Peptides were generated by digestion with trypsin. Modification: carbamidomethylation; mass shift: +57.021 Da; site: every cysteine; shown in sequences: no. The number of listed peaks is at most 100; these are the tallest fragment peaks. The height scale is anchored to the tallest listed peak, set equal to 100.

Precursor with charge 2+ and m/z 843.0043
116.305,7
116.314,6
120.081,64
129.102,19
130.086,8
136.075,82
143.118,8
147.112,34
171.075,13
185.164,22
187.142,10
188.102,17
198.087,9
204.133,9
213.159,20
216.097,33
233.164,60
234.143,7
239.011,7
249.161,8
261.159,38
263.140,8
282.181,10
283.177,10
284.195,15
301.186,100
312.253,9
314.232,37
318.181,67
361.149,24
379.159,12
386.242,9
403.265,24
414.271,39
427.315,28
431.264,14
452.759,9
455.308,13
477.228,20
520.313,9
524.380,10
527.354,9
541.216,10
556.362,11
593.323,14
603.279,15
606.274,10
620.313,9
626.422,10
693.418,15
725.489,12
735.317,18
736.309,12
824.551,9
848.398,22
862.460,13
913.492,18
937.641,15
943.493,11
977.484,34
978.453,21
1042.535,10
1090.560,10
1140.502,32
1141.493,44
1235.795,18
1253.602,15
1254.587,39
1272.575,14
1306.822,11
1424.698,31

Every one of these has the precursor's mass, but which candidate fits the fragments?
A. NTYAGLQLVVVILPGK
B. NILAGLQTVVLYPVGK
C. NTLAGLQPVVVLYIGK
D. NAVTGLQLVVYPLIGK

A, that is, NTYAGLQLVVVILPGK. Matched fragment ions of the b and y series: 13 for A, 2 for B, 3 for C and 3 for D.

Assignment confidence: 99%
Peak identities:
147.112 y1
204.133 y2
301.186 y3
414.271 y4
527.354 y5
626.422 y6
725.489 y7
824.551 y8
937.641 y9
1235.795 y12
1306.822 y13
216.097 b2
379.159 b3
129.102 y1-H2O
130.086 y1-NH3
283.177 y3-H2O
198.087 b2-H2O
361.149 b3-H2O
603.279 b6-NH3
943.493 b9-NH3
188.102 a2
136.075 immonium Y